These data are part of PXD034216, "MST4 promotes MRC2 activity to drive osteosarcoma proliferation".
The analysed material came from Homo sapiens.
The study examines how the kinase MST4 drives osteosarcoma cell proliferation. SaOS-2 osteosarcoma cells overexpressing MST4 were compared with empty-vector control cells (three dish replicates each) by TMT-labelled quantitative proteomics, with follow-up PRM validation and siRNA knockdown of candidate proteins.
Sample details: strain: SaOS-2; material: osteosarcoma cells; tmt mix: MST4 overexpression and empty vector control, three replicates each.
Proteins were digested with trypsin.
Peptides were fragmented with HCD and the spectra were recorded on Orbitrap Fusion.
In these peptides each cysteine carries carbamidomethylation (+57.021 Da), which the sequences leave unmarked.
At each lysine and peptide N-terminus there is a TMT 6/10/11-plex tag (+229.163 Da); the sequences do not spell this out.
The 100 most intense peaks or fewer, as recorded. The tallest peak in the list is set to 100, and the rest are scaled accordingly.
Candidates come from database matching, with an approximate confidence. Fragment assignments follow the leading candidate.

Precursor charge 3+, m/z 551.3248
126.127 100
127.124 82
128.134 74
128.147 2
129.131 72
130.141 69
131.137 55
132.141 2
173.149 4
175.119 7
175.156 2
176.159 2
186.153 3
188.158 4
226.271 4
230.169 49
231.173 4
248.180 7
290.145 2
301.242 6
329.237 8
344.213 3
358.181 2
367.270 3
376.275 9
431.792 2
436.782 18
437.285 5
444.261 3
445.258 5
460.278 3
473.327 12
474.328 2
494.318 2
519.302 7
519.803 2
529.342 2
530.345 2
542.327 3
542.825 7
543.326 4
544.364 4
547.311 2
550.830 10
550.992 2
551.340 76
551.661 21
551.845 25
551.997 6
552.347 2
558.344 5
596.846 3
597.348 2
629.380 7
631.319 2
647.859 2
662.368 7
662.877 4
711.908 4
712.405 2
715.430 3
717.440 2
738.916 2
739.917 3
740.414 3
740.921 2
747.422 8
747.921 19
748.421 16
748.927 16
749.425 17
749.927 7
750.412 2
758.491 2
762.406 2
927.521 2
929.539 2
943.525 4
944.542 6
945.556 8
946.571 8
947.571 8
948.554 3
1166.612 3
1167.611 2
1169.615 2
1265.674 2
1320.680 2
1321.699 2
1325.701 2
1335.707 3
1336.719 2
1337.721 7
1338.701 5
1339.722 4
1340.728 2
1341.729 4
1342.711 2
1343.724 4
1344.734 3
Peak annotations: 126.127 reporter, 127.124 reporter, 128.134 reporter, 129.131 reporter, 130.141 reporter, 131.137 reporter, 132.141 reporter isotope, 230.169 tag ion, 231.173 tag ion isotope, 301.242 a1, 329.237 b1, 367.270 y2++, 376.275 y1, 431.792 y3++, 460.278 b2, 547.311 b3, 596.846 y6++, 597.348 y6++ isotope, 662.368 y7++
Assignment: VMSNEEKK
Est. probability: 0.90
Other candidates: none
Modified residues: only the fixed ones; Chemical formula: C63[13C]12H129N14[15N]3O21S; Backbone bonds with an ion: 6 of 7; Taxon: Homo sapiens; Measured neutral mass: 1650.953 Da; Order not shown by the fragments: N4-E5